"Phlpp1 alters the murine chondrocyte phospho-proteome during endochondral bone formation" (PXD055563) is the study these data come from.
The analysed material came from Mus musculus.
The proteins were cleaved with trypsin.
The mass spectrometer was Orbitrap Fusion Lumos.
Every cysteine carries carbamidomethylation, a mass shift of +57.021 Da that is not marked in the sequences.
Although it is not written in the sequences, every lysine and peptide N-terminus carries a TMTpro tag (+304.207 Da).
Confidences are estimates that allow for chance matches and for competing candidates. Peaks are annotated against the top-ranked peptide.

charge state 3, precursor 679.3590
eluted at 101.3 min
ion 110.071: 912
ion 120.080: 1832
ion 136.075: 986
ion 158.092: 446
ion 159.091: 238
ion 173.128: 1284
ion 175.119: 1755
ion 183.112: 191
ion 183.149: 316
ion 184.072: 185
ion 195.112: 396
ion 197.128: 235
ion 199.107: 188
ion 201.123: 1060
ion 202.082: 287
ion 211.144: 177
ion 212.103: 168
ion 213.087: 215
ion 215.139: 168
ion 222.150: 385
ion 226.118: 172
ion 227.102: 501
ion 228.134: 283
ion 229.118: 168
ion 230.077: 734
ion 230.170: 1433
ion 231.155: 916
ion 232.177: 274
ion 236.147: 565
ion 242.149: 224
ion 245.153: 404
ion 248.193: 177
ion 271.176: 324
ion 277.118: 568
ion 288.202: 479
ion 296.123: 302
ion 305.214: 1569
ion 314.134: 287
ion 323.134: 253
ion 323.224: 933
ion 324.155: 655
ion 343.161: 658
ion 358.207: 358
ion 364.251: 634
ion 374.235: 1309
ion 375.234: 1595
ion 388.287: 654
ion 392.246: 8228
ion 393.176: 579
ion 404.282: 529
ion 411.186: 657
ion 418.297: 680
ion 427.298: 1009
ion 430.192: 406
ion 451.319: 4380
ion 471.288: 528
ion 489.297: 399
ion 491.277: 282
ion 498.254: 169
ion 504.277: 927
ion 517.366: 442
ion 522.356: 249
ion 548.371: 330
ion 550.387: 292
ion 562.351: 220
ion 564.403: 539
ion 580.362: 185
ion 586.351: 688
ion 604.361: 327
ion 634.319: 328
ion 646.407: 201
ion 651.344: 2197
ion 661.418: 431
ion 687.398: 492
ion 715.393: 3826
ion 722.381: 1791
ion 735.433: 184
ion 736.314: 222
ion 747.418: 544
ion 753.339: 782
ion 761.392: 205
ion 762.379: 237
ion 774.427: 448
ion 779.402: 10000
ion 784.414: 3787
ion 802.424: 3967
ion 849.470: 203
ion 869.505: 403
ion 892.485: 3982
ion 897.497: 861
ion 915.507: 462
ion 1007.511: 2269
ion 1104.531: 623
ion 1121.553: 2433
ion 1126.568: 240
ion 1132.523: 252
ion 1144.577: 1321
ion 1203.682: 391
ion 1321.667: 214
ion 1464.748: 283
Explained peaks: 120.080 -> imm F; 158.092 -> y1-NH3; 173.128 -> SL-CO internal; 175.119 -> y1; 183.112 -> SL-H2O internal; 195.112 -> PP internal; 199.107 -> PE-CO internal; 201.123 -> SL internal; 202.082 -> ND-CO internal; 227.102 -> PE internal; 228.134 -> LN internal; 229.118 -> DL internal; 230.077 -> ND internal; 242.149 -> LGA internal; 271.176 -> y2-NH3; 277.118 -> FE internal; 288.202 -> y2; 296.123 -> PES-H2O internal; 305.214 -> cleaved tag; 314.134 -> PES internal; 324.155 -> PPE internal; 343.161 -> LND internal; 358.207 -> y3-NH3; 364.251 -> a1; 375.234 -> y3; 392.246 -> b1; 411.186 -> PPES internal; 430.192 -> SLND internal; 471.288 -> b2-H2O; 489.297 -> b2; 504.277 -> y4; 586.351 -> b3; 634.319 -> y5-NH3; 651.344 -> y5; 687.398 -> a4; 715.393 -> b4; 722.381 -> y6; 761.392 -> y7-H2O; 762.379 -> y7-NH3; 774.427 -> a5; 779.402 -> y7; 784.414 -> b5-H2O; 802.424 -> b5; 892.485 -> y8; 897.497 -> b6-H2O; 915.507 -> b6; 1007.511 -> y9; 1104.531 -> y10-NH3; 1121.553 -> y10; 1126.568 -> b8-H2O; 1144.577 -> b8; 1321.667 -> y12
Candidate peptides: {"SPPESLNDLGAFESLR": "99%"}
Monoisotopic mass: 2035.0547 Da; Precursor error: +0.2 ppm; Explained intensity: 73%; Cleavages seen: 15 of 15; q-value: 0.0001; Species: Mus musculus; Neutral mass: 2035.055 Da